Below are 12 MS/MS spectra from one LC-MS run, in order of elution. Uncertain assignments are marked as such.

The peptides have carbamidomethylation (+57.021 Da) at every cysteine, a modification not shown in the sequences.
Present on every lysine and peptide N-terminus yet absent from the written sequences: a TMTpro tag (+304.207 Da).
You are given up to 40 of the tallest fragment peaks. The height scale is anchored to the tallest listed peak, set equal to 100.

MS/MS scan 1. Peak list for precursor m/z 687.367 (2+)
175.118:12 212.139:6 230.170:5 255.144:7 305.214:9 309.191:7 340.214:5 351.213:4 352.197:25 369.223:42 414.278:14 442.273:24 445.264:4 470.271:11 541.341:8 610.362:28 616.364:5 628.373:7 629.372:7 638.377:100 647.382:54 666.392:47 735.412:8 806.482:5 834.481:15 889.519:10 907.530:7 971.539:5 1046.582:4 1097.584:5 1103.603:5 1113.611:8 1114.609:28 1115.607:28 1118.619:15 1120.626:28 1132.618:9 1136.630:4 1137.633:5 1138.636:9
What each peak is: 175.12 y1+ +R | 369.22 y3+ +PP | 470.27 y4+ +T | 666.39 y6+ +PV | 442.27 b1+ +H | 541.34 b2+ +V | 255.14 y2-NH3+ | 351.21 y3-H2O+ | 352.20 y3-NH3+ | 735.41 y7-H3PO4+ | 834.48 y8-H3PO4+ | 610.36 b3-H3PO4+ | 806.48 b5-H3PO4+ | 907.53 b6-H3PO4+ | 414.28 a1+ | 638.38 p-H3PO4++ | 305.21 whole tag
Rank 1: HVS[Phospho]PVTPPR 0.99
Mods: phosphorylation on S3; Formula: C52[13C]7H98N15[15N]2O18P; Backbone bonds with an ion: 6 of 8; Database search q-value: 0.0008

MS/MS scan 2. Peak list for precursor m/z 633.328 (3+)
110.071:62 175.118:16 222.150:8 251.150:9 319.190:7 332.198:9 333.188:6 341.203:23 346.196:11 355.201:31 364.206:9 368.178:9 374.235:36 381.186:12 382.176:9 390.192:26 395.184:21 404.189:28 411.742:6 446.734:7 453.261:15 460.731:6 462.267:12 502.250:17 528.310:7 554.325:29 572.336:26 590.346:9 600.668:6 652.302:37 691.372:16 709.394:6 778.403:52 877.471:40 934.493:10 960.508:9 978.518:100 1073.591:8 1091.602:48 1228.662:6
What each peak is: 175.12 y1+ +R | 691.37 y6+ | 778.40 y7+ +S | 877.47 y8+ +V | 978.52 y9+ +T | 1091.60 y10+ +L | 1228.66 y11+ +H | 404.19 b4++ | 460.73 b5++ +L | 960.51 y9-H2O+ | 1073.59 y10-H2O+ | 572.34 b3-H3PO4+ | 652.30 b3-H2O+ | 709.39 b4-H3PO4+ | 355.20 b4-H3PO4++ | 395.18 b4-H2O++ | 411.74 b5-H3PO4++ | 462.27 b6-H3PO4++ | 502.25 b6-H2O++ | 600.67 p-H3PO4+++ | 251.15 internal HL | 110.07 immonium H
Rank 1: S[Phospho]PTHLTVSSTNTLR 0.99
Mods: phosphorylation on S1; Formula: C71[13C]7H134N21[15N]2O29P; Backbone bonds with an ion: 7 of 13; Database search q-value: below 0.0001

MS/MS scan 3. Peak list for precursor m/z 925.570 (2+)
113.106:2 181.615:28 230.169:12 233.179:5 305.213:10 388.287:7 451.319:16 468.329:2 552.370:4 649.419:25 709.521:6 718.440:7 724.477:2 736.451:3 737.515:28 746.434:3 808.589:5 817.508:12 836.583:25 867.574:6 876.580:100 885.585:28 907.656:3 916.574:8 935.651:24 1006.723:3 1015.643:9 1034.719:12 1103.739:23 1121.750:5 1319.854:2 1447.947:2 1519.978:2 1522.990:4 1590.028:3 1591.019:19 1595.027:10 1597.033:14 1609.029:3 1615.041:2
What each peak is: 451.32 y1+ +K | 552.37 y2+ +T | 649.42 y3+ +P | 737.52 b1+ +K | 836.58 b2+ +V | 935.65 b3+ +V | 1034.72 b4+ +V | 718.44 y4-H3PO4+ | 817.51 y5-H3PO4+ | 1015.64 y7-H3PO4+ | 1103.74 b5-H3PO4+ | 709.52 a1+ | 808.59 a2+ | 907.66 a3+ | 1006.72 a4+ | 876.58 p-H3PO4++ | 305.21 whole tag
Rank 1: KVVVS[Phospho]PTK 0.99
Mods: phosphorylation on S5; Formula: C63[13C]21H148N13[15N]6O23P; Backbone bonds with an ion: 7 of 7; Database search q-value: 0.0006

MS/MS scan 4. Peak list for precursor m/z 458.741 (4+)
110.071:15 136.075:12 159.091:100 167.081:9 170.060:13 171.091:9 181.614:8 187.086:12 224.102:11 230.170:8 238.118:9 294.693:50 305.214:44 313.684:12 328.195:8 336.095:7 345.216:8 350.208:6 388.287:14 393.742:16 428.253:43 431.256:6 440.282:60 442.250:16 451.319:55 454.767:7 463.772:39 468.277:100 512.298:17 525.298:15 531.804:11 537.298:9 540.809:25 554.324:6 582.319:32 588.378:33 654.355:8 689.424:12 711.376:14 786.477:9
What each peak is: 451.32 y1+ +K | 588.38 y2+ +H | 294.69 y2++ | 689.42 y3+ +T | 345.22 y3++ | 786.48 y4+ +P | 393.74 y4++ | 468.28 b1+ +Y | 654.36 b2+ +W | 711.38 b3+ +G | 428.25 y5-H3PO4++ | 463.77 y6-H3PO4++ | 512.30 y7-H3PO4++ | 540.81 y8-H3PO4++ | 440.28 a1+ | 336.10 internal PAS[Phospho] | 110.07 immonium H | 136.08 immonium Y | 159.09 immonium W | 305.21 whole tag
Rank 1: YWGPAS[Phospho]PTHK 0.99
Mods: phosphorylation on S6; Formula: C70[13C]14H125N16[15N]4O23P; Backbone bonds with an ion: 7 of 9; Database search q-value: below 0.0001

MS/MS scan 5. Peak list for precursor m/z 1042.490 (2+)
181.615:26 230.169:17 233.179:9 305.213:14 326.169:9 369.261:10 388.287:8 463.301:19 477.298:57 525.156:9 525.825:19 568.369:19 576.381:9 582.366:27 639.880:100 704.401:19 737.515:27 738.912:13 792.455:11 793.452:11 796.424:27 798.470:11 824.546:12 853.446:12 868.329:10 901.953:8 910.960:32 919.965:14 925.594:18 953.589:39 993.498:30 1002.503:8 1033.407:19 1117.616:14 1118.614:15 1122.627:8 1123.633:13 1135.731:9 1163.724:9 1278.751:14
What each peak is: 737.52 b1+ +K | 824.55 b2+ +S | 953.59 b3+ +E | 1163.72 b5+ +PL | 1278.75 b6+ +D | 639.88 b6++ | 704.40 b7++ +E | 1033.41 y9-H3PO4+ | 738.91 b8-H3PO4++ | 796.42 b9-H3PO4++ | 853.45 b10-H3PO4++ | 910.96 b11-H3PO4++ | 925.59 a3+ | 1135.73 a5+ | 993.50 p-H3PO4++ | 326.17 internal PLD | 525.16 internal LDES[Phospho] | 305.21 whole tag
Rank 1: KSEPLDES[Phospho]DNDF 0.99
Mods: phosphorylation on S8; Formula: C74[13C]14H137N16[15N]4O35P; Backbone bonds with an ion: 6 of 11; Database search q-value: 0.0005

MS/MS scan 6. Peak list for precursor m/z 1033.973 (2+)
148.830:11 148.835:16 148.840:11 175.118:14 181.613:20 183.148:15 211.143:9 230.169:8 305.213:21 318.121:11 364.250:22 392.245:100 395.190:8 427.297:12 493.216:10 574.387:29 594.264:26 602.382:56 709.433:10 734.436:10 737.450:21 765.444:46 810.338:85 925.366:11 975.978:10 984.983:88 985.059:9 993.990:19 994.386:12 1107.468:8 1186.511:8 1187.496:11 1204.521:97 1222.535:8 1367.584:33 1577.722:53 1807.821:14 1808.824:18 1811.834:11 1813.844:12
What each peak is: 175.12 y1+ +R | 493.22 y4+ +SAC | 594.26 y5+ +T | 810.34 y7+ +SE | 925.37 y8+ +D | 392.25 b1+ +S | 602.38 b3+ +PI | 765.44 b4+ +Y | 318.12 y2-NH3+ | 994.39 y9-H3PO4+ | 1107.47 y10-H3PO4+ | 1204.52 y11-H3PO4+ | 1367.58 y12-H3PO4+ | 1577.72 y14-H3PO4+ | 364.25 a1+ | 574.39 a3+ | 737.45 a4+ | 984.98 p-H3PO4++ | 183.15 internal PI-CO | 211.14 internal PI | 305.21 whole tag
Rank 1: SPIYPLS[Phospho]DSETSACR 0.99
Mods: phosphorylation on S7; Formula: C78[13C]7H137N20[15N]2O33PS; Backbone bonds with an ion: 8 of 14

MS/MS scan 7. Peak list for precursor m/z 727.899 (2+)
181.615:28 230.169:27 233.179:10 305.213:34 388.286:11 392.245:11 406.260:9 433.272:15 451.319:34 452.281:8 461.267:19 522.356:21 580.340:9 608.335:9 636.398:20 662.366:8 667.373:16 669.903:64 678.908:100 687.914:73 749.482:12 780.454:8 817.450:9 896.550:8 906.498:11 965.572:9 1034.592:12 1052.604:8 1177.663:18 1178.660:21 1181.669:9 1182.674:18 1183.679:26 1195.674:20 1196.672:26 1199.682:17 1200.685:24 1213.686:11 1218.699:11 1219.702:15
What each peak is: 451.32 y1+ +K | 522.36 y2+ +A | 636.40 y3+ +N | 749.48 y4+ +L | 896.55 y5+ +F | 392.25 b1+ +S | 965.57 y6-H3PO4+ | 461.27 b2-H3PO4+ | 608.34 b3-H3PO4+ | 906.50 b6-H3PO4+ | 678.91 p-H3PO4++ | 305.21 whole tag
Rank 1: SS[Phospho]FLNAK 0.99
Mods: phosphorylation on S2; Formula: C50[13C]14H106N11[15N]4O20P; Backbone bonds with an ion: 6 of 6; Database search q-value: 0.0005

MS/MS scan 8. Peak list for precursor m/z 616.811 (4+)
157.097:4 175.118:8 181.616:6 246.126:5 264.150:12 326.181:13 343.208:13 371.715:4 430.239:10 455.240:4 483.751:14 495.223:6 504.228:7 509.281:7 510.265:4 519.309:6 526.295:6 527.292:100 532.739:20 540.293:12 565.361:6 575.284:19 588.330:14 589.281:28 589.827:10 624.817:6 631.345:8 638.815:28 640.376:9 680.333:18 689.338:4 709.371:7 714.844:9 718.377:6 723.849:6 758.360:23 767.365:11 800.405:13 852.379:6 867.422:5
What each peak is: 175.12 y1+ +R | 343.21 y3+ +PA | 430.24 y4+ +S | 527.29 y5+ +P | 264.15 y5++ | 640.38 y6+ +I | 800.41 y7+ +C | 519.31 b2+ +VD | 504.23 b6++ | 532.74 b7++ +G | 589.28 b8++ +L | 638.82 b9++ +V | 689.34 b10++ +T | 326.18 y3-NH3+ | 509.28 y5-H2O+ | 510.27 y5-NH3+ | 588.33 b3-H3PO4+ | 852.38 b5-H2O+ | 455.24 b6-H3PO4++ | 495.22 b6-H2O++ | 483.75 b7-H3PO4++ | 540.29 b8-H3PO4++ | 589.83 b9-H3PO4++ | 680.33 b10-H2O++ | 723.85 b11-H2O++ | 767.37 b12-H2O++
Rank 1: VDS[Phospho]PSHGLVTSSLCIPSPAR 0.98
Mods: phosphorylation on S3; Formula: C96[13C]7H172N27[15N]2O36PS; Backbone bonds with an ion: 12 of 19

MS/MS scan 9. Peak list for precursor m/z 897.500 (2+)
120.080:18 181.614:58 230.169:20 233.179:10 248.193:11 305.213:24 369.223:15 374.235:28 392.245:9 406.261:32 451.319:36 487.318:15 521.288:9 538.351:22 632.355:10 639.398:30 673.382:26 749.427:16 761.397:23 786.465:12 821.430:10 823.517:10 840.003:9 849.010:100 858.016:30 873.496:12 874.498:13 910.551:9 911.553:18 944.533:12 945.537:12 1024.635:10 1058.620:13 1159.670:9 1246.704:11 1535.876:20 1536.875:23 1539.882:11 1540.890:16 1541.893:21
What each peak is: 451.32 y1+ +K | 538.35 y2+ +S | 639.40 y3+ +T | 823.52 y5+ +AL | 910.55 y6+ +S | 487.32 b2-H3PO4+ | 673.38 b4-H3PO4+ | 786.47 b5-H3PO4+ | 873.50 b6-H3PO4+ | 944.53 b7-H3PO4+ | 305.21 whole tag | 874.50 b6-H3PO4+ M+1 | 945.54 b7-H3PO4+ M+1
Rank 1: S[Phospho]LGEISALTSK 0.99
Mods: phosphorylation on S1; Formula: C63[13C]14H135N14[15N]4O27P; Backbone bonds with an ion: 5 of 10; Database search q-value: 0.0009

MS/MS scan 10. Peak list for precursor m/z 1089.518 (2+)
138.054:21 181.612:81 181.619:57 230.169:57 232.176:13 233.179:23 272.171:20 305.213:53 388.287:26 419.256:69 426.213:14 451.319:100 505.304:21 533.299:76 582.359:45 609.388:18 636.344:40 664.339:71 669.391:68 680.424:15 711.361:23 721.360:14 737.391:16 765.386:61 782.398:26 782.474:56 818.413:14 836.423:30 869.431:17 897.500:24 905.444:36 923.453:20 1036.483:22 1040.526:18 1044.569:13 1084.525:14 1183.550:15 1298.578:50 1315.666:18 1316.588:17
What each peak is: 451.32 y1+ +K | 582.36 y2+ +M | 669.39 y3+ +S | 782.47 y4+ +L | 897.50 y5+ +D | 1044.57 y6+ +F | 419.26 b1+ +N | 533.30 b2+ +N | 664.34 b3+ +M | 765.39 b4+ +T | 836.42 b5+ +A | 1315.67 y9-H3PO4+ | 818.41 b5-H2O+ | 905.44 b6-H3PO4+ | 1036.48 b7-H3PO4+ | 1183.55 b8-H3PO4+ | 1298.58 b9-H3PO4+ | 505.30 a2+ | 636.34 a3+ | 737.39 a4+ | 1040.53 p-H3PO4++ | 305.21 whole tag
Rank 1: NNMTAS[Phospho]MFDLSMK 0.99
Mods: phosphorylation on S6; Formula: C77[13C]14H151N18[15N]4O30PS3; Backbone bonds with an ion: 11 of 12
Another precursor seems to contribute: NYEASVDSLTFSVVTGPAPSQEAGTK (3+, m/z 1088.57): 609.39 y3+ | 680.42 y4+ | 711.36 b3+ | 782.40 b4+ | 869.43 b5+

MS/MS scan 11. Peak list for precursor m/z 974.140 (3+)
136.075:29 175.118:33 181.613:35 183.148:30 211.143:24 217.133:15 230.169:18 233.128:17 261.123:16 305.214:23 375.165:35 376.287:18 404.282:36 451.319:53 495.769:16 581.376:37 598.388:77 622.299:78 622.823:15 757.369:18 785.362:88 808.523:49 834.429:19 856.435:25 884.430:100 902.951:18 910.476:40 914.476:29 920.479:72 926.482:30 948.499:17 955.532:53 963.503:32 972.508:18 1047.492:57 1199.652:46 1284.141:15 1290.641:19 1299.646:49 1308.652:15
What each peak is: 175.12 y1+ +R | 404.28 b1+ +V | 834.43 b4+ +WED | 495.77 b5++ +R | 581.38 y5-CH4SO+ | 972.51 b5-H2O+ | 622.82 b8-NH3++ | 902.95 b14-NH3++ | 376.29 a1+ | 136.08 immonium Y | 305.21 whole tag
Rank 1: VWEDRPSSAGSTPFPY[Phospho]NPLIM[Oxidation]R 0.40; alternatively VWEDRPSSAGST[Phospho]PFPYNPLIM[Oxidation]R 0.05

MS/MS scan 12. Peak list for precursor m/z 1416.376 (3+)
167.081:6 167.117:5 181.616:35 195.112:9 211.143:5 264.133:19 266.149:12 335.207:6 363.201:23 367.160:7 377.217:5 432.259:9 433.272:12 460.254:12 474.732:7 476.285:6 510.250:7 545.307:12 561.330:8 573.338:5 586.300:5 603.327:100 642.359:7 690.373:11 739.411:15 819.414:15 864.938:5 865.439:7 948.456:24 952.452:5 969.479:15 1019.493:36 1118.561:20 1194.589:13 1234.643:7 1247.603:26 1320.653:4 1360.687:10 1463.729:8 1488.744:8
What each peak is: 603.33 y5+ | 969.48 y9+ | 1194.59 y11+ +PQ | 1463.73 y14+ +PTA | 864.94 y17++ +PPA | 433.27 b1+ +Q | 561.33 b2+ +Q | 690.37 b3+ +E | 819.41 b4+ +E | 948.46 b5+ +E | 1019.49 b6+ +A | 1118.56 b7+ +V | 1247.60 b8+ +E | 1360.69 b9+ +L | 1488.74 b10+ +Q | 586.30 y5-NH3+ | 952.45 y9-NH3+ | 167.12 internal PP-CO | 195.11 internal PP | 211.14 internal PL | 266.15 internal PPA | 363.20 internal PPPA | 367.16 internal PPGD | 460.25 internal PPPPA | 476.29 internal PPAPL | 573.34 internal PPPAPL | 865.44 y17++ M+1
Rank 1: QQEEEAVELQPPPPAPLS[Phospho]PPPPAPTAPQPPGDPLMSR 0.90
Mods: phosphorylation on S18; Formula: C180[13C]7H294N45[15N]2O61PS; Backbone bonds with an ion: 15 of 36; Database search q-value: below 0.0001

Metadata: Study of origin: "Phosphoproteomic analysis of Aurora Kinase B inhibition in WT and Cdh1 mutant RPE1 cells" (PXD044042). Organism of origin: Homo sapiens. Urea lysis, reduction/alkylation, LysC/trypsin digestion, TMT16 labelling, pooling, Fe-NTA phosphopeptide enrichment, StageTip desalting; hrMS2 on Orbitrap Eclipse (flow-through fractionated by basic reverse phase for RTS-SPS-MS3). Proteins were digested with trypsin. Setup: Orbitrap Eclipse, HCD.